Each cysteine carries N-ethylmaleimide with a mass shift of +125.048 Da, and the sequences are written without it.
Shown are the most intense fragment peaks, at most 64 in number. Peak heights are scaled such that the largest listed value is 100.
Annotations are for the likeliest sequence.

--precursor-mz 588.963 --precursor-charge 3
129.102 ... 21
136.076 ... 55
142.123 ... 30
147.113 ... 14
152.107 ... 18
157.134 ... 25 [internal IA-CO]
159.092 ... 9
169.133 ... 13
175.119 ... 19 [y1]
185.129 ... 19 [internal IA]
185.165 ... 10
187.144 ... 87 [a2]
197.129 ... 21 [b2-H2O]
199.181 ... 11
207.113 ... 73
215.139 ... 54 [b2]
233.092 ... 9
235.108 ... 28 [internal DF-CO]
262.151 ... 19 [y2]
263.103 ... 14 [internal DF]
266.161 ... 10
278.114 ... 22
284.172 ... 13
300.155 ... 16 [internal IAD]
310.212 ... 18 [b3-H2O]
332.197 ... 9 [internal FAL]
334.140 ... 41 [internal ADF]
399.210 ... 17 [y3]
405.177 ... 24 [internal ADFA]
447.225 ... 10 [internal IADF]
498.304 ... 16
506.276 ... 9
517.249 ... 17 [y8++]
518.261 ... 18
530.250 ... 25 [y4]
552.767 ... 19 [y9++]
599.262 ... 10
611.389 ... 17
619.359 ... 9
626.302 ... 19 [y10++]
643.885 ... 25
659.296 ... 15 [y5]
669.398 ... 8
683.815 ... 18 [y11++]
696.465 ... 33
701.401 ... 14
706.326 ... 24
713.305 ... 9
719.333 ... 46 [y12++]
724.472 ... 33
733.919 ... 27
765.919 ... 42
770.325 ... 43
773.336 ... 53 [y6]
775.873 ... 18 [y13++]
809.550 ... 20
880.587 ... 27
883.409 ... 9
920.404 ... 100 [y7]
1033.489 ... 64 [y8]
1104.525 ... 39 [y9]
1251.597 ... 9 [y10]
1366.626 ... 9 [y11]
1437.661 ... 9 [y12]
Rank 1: LTIADFALFNEMHSR
Confidence: 99%
Other contenders: none close
Mods: none; Share of listed intensity explained: 56%; Bonds covered: 13 of 14; Precursor neutral mass: 1763.867 Da

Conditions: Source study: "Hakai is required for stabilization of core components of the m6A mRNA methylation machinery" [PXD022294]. The material is from Drosophila melanogaster. Experimental condition: strain: S2R+; material: cells; genotype: control knockdown (lacZ dsRNA). The peptides result from digestion with trypsin. Tandem mass spectra were obtained on Q Exactive Plus by means of HCD fragmentation.